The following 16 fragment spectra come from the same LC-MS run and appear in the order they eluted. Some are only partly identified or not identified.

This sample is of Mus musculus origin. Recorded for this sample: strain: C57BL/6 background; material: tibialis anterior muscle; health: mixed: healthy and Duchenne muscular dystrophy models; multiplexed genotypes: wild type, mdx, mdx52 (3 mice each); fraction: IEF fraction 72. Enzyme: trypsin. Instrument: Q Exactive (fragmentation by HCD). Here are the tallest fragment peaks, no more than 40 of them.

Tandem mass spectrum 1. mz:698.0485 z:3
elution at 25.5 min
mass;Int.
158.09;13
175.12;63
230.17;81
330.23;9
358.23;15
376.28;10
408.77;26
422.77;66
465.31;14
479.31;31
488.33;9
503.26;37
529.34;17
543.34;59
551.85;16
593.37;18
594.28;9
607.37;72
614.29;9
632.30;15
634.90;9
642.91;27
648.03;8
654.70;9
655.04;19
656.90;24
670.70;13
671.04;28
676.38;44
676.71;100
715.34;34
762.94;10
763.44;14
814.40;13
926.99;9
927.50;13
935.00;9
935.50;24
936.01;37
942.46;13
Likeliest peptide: (tmt)-QK(tmt)ELQQVM(ox)EAQER selected as M+1, near certain, 99%
Peak annotations: y1-NH3 (158.09); y1 (175.12); intact tag (230.17); a1 (330.23); b1 (358.23); b3++ (422.77); b4++ (479.31); y4 (503.26); b5++ (543.34); b6++ (607.37); y5-H2O (614.29); y5 (632.30); b7++ (656.90); prec-CH4SO+++ (676.38); prec-CH4SO+++ isotope (676.71); y6-CH4SO (715.34); y7-CH4SO (814.40); y8-CH4SO (942.46)

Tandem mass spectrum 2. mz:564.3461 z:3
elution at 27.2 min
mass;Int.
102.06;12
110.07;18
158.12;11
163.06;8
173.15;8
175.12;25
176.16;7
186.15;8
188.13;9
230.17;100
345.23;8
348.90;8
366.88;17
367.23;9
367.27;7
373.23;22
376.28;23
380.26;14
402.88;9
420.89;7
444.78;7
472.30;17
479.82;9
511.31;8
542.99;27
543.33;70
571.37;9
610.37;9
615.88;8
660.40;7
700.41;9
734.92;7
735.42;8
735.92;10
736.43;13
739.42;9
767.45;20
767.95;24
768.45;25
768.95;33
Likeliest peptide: (tmt)-E(me)VVEEEK(tmt)K(tmt), very likely, 90%
Peak annotations: Imm-E (102.06); intact tag (230.17); a1 (345.23); y2++ (367.27); b1 (373.23); y1 (376.28); b2 (472.30); b3 (571.37); y6++ (610.37); b4 (700.41)

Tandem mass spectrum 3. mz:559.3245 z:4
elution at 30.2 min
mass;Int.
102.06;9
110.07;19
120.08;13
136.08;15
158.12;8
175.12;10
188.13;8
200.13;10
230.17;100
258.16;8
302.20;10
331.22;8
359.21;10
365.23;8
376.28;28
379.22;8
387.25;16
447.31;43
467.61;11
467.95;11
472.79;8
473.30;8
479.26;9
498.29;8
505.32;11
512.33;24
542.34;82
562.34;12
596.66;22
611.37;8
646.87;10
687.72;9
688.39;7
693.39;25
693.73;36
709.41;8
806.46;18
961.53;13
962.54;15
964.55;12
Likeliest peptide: (tmt)-ERIEAQ(deam)NK(tmt)PFDAK(tmt), likely, 75%; else (tmt)-ERIEAQN(deam)K(tmt)PFDAK(tmt), long shot, 25%
Peak annotations, assuming the first: Imm-E (102.06); Imm-F (120.08); intact tag (230.17); b2++ (258.16); a1 (331.22); b1 (359.21); y1 (376.28); b4++ (379.22); y2 (447.31); b6++ (479.26); b2-NH3 (498.29); y3 (562.34); b11+++ (596.66); b3-NH3 (611.37); y4 (709.41); y5 (806.46)

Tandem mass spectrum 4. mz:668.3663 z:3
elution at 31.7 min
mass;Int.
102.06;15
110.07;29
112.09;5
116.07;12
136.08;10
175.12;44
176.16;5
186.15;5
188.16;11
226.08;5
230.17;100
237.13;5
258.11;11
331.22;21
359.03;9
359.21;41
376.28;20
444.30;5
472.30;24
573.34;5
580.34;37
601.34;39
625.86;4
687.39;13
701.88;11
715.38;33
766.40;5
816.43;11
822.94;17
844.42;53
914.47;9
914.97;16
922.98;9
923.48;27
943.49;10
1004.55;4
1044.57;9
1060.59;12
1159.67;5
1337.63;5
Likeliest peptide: (tmt)-ELENEVE(me)NE(me)QK(tmt)R, very likely, 85%; else anything else, long shot, 15%
Peak annotations: Imm-E (102.06); Imm-R-NH3 (112.09); y1 (175.12); intact tag (230.17); int E(me)N (258.11); a1 (331.22); b1 (359.21); a2 (444.30); b2 (472.30); a3 (573.34); y7++ (580.34); b3 (601.34); a4 (687.39); y9++ (701.88); b4 (715.38); y10++ (766.40); a5 (816.43); y11++ (822.94); b5 (844.42); b6 (943.49); y6 (1060.59); y7 (1159.67)

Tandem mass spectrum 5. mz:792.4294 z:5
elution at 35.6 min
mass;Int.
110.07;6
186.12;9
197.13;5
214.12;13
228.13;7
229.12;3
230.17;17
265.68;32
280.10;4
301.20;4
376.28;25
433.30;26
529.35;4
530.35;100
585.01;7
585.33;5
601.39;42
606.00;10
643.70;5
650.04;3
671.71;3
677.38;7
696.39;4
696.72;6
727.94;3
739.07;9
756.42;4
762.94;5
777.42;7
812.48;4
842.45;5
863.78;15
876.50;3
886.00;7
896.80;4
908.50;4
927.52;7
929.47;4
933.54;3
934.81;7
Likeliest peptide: (tmt)-K(tmt)NHK(tmt)EEM(ox)SQLTGQN(deam)SGDVNVEINVAPGK(tmt) selected as M+1, long shot, 30%; else (tmt)-K(tmt)NHK(tmt)EEM(ox)SQLTGQNSGDVN(deam)VEINVAPGK(tmt) selected as M+1, long shot, 25%; else (tmt)-K(tmt)NHK(tmt)EEM(ox)SQLTGQNSGDVNVEIN(deam)VAPGK(tmt) selected as M+1, long shot, 10%; else (tmt)-K(tmt)N(deam)HK(tmt)EEM(ox)SQLTGQNSGDVNVEINVAPGK(tmt) selected as M+1, long shot, 10%; else anything else, long shot, 25%
Peak annotations, assuming the first: Imm-H (110.07); int VN-CO (186.12); int VN (214.12); int IN (228.13); int VE (229.12); intact tag (230.17); y3++ (265.68); y4++ (301.20); y1 (376.28); y2 (433.30); y3 (530.35); y4 (601.39); b9+++ (606.00); b10+++ (643.70); b11+++ (677.38); b12+++ (696.39); b12+++ isotope (696.72); b13+++ (739.07); b14+++ (777.42); b17+++ (863.78); b18+++ (896.80); b9++ (908.50); b19+++ (934.81)

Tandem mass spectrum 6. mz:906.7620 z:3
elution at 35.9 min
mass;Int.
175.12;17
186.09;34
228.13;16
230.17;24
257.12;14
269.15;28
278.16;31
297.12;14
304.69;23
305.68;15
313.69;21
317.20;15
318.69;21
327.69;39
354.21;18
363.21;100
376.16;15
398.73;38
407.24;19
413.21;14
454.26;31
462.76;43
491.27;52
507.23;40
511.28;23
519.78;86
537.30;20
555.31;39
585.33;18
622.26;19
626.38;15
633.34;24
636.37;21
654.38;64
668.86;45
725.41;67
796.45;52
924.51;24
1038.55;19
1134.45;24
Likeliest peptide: (tmt)-SHTVAAQGGINAALGNM(ox)EEDNW(diox)R, very likely, 85%; else anything else, long shot, 15%
Peak annotations: y1 (175.12); int QG (186.09); int IN (228.13); intact tag (230.17); int AQG (257.12); b3-H2O++ (269.15); b3++ (278.16); b1 (317.20); b4-H2O++ (318.69); b4++ (327.69); b5-H2O++ (354.21); b5++ (363.21); y2-NH3 (376.16); b6++ (398.73); b2 (454.26); b7++ (462.76); b8++ (491.27); y3 (507.23); b9++ (519.78); b3-H2O (537.30); b3 (555.31); y4 (622.26); a4 (626.38); b11++ (633.34); b4-H2O (636.37); b4 (654.38); b12++ (668.86); b5 (725.41); b6 (796.45); b7 (924.51); b9 (1038.55); y9-CH4SO (1134.45)

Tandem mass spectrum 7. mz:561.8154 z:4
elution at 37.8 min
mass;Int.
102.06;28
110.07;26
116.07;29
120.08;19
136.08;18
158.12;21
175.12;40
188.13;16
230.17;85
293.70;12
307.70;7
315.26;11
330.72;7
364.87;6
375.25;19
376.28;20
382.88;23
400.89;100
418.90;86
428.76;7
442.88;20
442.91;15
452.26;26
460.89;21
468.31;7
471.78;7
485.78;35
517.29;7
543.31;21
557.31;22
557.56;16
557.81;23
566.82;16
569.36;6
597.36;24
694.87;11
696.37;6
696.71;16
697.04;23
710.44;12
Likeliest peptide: (tmt)-VRELENE(me)VENEQK(tmt)R, very likely, 85%; else anything else, long shot, 15%
Peak annotations: Imm-E (102.06); y1 (175.12); intact tag (230.17); b3++ (307.70); y3++ (330.72); b5++ (428.76); y5++ (452.26); b2-NH3 (468.31); b6++ (485.78); b7++ (557.31); prec-NH3++++ (557.56); y7-NH3++ (557.81); b3-NH3 (597.36); y9++ (694.87); b4-NH3 (710.44)

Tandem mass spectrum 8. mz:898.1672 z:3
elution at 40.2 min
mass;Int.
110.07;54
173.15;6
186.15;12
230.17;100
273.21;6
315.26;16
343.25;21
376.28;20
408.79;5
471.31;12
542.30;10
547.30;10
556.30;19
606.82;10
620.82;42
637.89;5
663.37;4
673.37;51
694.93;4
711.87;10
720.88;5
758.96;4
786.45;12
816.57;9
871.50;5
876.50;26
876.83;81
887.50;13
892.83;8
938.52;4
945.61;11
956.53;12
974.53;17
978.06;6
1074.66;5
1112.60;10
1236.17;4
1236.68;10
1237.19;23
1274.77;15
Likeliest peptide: (tmt)-IQSDLTSHEISLEEM(ox)K(tmt)K(tmt) selected as M+1, near certain, 99%
Peak annotations: Imm-H (110.07); intact tag (230.17); a1 (315.26); b1 (343.25); y1 (376.28); b2 (471.31); b8-H2O++ (547.30); b8++ (556.30); b9++ (620.82); b4 (673.37); b11-H2O++ (711.87); b11++ (720.88); b5 (786.45); y3-CH4SO (816.57); prec-CH4SO+++ (876.50); prec-CH4SO+++ isotope (876.83); b6 (887.50); y4-CH4SO (945.61); b7-H2O (956.53); b7 (974.53); y5-CH4SO (1074.66); y7-CH4SO (1274.77)

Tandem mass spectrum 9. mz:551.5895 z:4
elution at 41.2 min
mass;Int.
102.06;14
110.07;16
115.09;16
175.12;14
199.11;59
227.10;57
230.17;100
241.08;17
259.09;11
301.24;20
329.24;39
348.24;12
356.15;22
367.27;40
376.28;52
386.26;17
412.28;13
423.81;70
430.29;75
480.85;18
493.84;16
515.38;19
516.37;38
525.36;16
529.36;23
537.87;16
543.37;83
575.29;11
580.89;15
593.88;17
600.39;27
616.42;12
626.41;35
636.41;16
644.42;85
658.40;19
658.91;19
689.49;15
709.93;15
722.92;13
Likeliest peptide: (tmt)-VTLTPEEEARLK(tmt)K(tmt) selected as M+2, very likely, 90%
Peak annotations: Imm-E (102.06); int TP (199.11); int PE (227.10); intact tag (230.17); int EE-H2O (241.08); int EE (259.09); a1 (301.24); b1 (329.24); int PEE (356.15); y2++ (367.27); y1 (376.28); b2-H2O (412.28); y3++ (423.81); b2 (430.29); a3 (515.38); b3-H2O (525.36); b3 (543.37); a4 (616.42); b4-H2O (626.41); b4 (644.42)

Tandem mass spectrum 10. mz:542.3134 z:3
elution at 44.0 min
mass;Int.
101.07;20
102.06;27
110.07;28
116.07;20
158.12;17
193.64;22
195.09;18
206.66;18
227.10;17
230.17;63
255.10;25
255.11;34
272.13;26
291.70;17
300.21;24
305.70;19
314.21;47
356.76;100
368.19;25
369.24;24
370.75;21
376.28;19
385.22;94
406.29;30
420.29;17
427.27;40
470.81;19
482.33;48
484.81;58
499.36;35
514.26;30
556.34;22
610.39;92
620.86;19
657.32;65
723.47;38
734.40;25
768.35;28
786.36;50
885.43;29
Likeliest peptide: (tmt)-RIQLLEEELD(-h2o)R, very likely, 85%; else anything else, long shot, 15%
Peak annotations: Imm-Q (101.07); Imm-E (102.06); b1++ (193.64); intact tag (230.17); y2-NH3 (255.11); y2 (272.13); b3-NH3++ (305.70); b3++ (314.21); y3-NH3 (368.19); b4++ (370.75); y3 (385.22); b2-NH3 (482.33); b2 (499.36); y4 (514.26); b7++ (556.34); b3-NH3 (610.39); b8++ (620.86); b4-NH3 (723.47); y7 (885.43)

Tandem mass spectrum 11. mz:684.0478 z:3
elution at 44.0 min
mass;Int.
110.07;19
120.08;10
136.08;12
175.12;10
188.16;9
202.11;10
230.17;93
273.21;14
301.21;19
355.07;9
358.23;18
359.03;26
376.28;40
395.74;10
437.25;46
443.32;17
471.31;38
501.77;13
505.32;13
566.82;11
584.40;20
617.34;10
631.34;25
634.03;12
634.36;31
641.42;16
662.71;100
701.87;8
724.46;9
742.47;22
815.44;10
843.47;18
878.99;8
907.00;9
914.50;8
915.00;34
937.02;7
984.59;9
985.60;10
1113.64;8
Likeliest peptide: no reliable match

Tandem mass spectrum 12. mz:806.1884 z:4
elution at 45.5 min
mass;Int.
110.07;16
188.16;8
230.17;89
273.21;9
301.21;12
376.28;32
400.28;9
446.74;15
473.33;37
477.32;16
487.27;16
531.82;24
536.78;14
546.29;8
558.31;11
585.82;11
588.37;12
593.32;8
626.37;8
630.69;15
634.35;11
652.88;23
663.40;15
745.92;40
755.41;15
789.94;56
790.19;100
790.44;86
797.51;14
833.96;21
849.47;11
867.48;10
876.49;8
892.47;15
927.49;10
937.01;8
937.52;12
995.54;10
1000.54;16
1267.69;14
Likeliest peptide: (tmt)-AGEAFK(tmt)LEADVSGRPPPTM(ox)EWTK(tmt) selected as M+1, likely, 75%; else (tmt)-AGEAFK(tmt)LEADVSGRPP(ox)PTMEWTK(tmt) selected as M+1, long shot, 5%; else (tmt)-AGEAFK(tmt)LEADVSGRPPP(ox)TMEWTK(tmt) selected as M+1, long shot, 5%; else (tmt)-AGEAFK(tmt)LEADVSGRP(ox)PPTMEWTK(tmt) selected as M+1, long shot, 5%
Peak annotations, assuming the first: intact tag (230.17); a1 (273.21); b1 (301.21); y1 (376.28); y2 (477.32); b3 (487.27); b6++ (531.82); b4 (558.31); b7++ (588.37); b14+++ (630.69); b8++ (652.88); y3 (663.40); b10++ (745.92); prec-CH4SO++++ (789.94); prec-CH4SO++++ isotope (790.19); prec-CH4SO++++ 2nd isotope (790.44); b13++ (867.48); b14-NH3++ (937.01); b14-NH3++ isotope (937.52); y9-CH4SO (1267.69)

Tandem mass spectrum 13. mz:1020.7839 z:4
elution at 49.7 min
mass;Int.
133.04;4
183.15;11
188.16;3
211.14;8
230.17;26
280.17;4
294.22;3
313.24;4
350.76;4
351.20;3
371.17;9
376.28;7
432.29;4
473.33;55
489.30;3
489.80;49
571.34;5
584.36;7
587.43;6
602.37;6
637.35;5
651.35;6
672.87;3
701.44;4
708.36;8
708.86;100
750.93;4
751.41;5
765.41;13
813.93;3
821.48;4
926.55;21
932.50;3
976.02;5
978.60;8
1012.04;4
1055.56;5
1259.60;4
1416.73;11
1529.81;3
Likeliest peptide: (tmt)-K(tmt)LYDYC(cam)DIPLC(cam)ASASSFEC(cam)GK(tmt)PQVEPK(tmt) selected as M+1, near certain, 99%
Peak annotations: Imm-C(cam) (133.04); int IP-CO (183.15); int IP (211.14); intact tag (230.17); b1++ (294.22); b2++ (350.76); int PLC(cam) (371.17); y1 (376.28); b3++ (432.29); y2 (473.33); b4++ (489.80); b5++ (571.34); y3-H2O (584.36); b1 (587.43); y3 (602.37); b6++ (651.35); y4 (701.44); b7++ (708.86); y9++ (750.93); b8++ (765.41); b9++ (813.93); y6 (926.55); y12++ (932.50); y13++ (976.02); b4 (978.60); b7 (1416.73); b8 (1529.81)

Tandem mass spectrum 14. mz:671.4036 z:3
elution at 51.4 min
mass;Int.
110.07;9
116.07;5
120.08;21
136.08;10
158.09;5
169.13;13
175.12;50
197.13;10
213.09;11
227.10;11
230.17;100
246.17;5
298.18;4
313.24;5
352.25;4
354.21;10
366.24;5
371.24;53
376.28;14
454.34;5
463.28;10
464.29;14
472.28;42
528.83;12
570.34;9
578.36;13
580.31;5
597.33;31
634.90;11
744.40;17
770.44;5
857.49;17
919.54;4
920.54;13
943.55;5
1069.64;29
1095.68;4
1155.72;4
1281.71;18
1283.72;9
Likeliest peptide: no confident match

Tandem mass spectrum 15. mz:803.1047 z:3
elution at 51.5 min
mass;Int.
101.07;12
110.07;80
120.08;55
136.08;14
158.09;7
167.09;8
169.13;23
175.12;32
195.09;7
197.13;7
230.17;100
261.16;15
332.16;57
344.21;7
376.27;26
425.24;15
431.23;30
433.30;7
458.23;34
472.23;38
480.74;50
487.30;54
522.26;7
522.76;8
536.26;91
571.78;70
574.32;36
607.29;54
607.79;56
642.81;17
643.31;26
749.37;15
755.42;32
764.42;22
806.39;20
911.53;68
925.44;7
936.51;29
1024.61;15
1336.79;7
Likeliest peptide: (tmt)-NYP(ox)EGHQAAAVLPVLDLAQR, likely, 70%; else anything else, long shot, 30%
Peak annotations: Imm-Q (101.07); Imm-H (110.07); Imm-Y (136.08); y1-NH3 (158.09); int GH-CO (167.09); int PV-CO (169.13); y1 (175.12); int GH (195.09); int PV (197.13); intact tag (230.17); b1 (344.21); int PVLD (425.24); b6++ (472.23); y4 (487.30); b7++ (536.26); b8++ (571.78); b9++ (607.29); b9++ isotope (607.79); b10++ (642.81); b4 (749.37); b5 (806.39); y8 (911.53); b6-H2O (925.44); y9 (1024.61); y13 (1336.79)

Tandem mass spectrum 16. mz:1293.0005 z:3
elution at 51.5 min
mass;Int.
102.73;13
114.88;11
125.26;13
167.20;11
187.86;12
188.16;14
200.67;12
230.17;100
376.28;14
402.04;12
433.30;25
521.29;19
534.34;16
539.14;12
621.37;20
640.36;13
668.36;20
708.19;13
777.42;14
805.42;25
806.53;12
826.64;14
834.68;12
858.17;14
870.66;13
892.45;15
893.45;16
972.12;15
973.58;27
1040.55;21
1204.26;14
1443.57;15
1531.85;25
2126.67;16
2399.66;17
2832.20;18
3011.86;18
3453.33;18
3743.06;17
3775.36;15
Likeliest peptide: (tmt)-FGSFHSPALEDADFDGK(tmt)PM(ox)VLVAGQYSTGK(tmt) selected as M+2, likely, 70%; else (tmt)-FGSFHSP(ox)ALEDADFDGK(tmt)PMVLVAGQYSTGK(tmt) selected as M+2, long shot, 10%; else (tmt)-FGSFHSPALEDADFDGK(tmt)P(ox)MVLVAGQYSTGK(tmt) selected as M+2, long shot, 10%
Peak annotations, assuming the first: intact tag (230.17); y1 (376.28); y2 (433.30); b3 (521.29); y3 (534.34); y4 (621.37); b4 (668.36); a5 (777.42); b5 (805.42); b6 (892.45); b6 isotope (893.45); y8 (1040.55)